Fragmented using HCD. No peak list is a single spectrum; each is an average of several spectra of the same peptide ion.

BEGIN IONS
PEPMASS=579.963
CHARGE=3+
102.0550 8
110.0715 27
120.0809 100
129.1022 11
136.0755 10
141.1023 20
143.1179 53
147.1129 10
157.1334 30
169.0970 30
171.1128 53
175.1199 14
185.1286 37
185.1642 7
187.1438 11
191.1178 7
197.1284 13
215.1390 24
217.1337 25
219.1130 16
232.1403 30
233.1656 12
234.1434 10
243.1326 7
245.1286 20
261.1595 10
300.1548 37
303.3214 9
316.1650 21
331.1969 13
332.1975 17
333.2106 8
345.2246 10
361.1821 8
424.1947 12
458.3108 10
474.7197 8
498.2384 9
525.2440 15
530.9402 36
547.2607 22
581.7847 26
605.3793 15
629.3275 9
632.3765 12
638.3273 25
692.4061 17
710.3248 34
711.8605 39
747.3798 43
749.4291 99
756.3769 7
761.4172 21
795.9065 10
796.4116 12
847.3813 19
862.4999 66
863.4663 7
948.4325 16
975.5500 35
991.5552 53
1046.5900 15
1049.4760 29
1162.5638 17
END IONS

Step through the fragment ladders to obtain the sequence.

The precursor has m/z 579.963 and charge 3+, which gives a neutral mass of 1736.867 Da.

y series, read from the C-terminus, beginning at water plus a proton (19.018):
y1 175.1199: +156.1021 = R
y2 232.1403: +57.0204 = G
y3 361.1821: +129.0418 = E
y4 547.2607: +186.0786 = W
y5 710.3248: +163.0641 = Y
y6 847.3813: +137.0565 = H
y7 948.4325: +101.0512 = T
y8 1049.4760: +101.0435 = T
y9 1162.5638: +113.0878 = L/I
Delta mass, final y ion to intact peptide (MH+): 575.31 = an unassigned stretch

Take a proton (1.007) as the start and read the b series from the N-terminus:
b2 245.1286: +244.1213 = perhaps F + P, or L/I + M (order unknown)
b3 316.1650: +71.0364 = A

From b 316.1650, y 1162.5638 and the neutral mass: 260.15 = perhaps F + L/I (order unknown)

These steps get as far as {244.1213}A{260.15}LTTHYWEGR, leaving the gaps open. L is written for L/I.

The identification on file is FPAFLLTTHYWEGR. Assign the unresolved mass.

FP accounts for the 244.1213 gap (calc. 244.121).
FL accounts for the 260.15 gap (calc. 260.152).
Peptide mass: 1736.867 Da (calculated).

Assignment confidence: 99%
Fragment matches: 102.06 (E immonium), 110.07 (H immonium), 120.08 (F immonium), 136.08 (Y immonium), 175.12 (y1), 217.13 (a2), 232.14 (y2), 245.13 (b2), 316.17 (b3), 332.20 (int(AFL)), 361.18 (y3), 424.19 (y6^2), 474.72 (y7^2), 525.24 (y8^2), 530.94 (y13^3), 547.26 (y4), 581.78 (y9^2), 629.33 (y10-H2O^2), 638.33 (y10^2), 710.32 (y5), 711.86 (y11^2), 747.38 (y12^2), 795.91 (y13^2), 796.41 (y13^2 M+1), 847.38 (y6), 948.43 (y7), 1049.48 (y8), 1162.56 (y9)